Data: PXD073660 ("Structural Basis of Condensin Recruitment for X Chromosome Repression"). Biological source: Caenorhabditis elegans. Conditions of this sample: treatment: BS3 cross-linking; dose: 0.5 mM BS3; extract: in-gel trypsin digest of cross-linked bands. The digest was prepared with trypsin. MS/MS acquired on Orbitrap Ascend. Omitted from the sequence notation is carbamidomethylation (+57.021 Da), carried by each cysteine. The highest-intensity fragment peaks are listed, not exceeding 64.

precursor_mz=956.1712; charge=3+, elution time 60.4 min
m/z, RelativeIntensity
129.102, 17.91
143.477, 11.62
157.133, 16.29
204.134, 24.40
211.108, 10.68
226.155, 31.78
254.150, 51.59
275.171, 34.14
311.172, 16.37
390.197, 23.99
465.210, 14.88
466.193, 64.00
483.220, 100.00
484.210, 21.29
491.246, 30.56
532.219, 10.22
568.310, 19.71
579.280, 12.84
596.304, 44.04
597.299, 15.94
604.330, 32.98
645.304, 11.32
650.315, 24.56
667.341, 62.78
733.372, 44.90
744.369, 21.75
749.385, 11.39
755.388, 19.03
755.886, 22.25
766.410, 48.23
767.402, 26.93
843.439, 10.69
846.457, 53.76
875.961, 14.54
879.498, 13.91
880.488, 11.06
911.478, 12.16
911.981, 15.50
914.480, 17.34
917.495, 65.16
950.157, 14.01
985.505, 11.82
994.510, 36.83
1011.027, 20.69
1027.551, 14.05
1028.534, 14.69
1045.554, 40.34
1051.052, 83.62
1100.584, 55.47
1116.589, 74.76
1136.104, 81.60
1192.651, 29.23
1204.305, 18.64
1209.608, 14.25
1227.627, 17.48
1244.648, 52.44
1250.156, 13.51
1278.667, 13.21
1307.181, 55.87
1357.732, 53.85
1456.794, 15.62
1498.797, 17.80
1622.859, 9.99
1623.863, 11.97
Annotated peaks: none made
Call: unidentified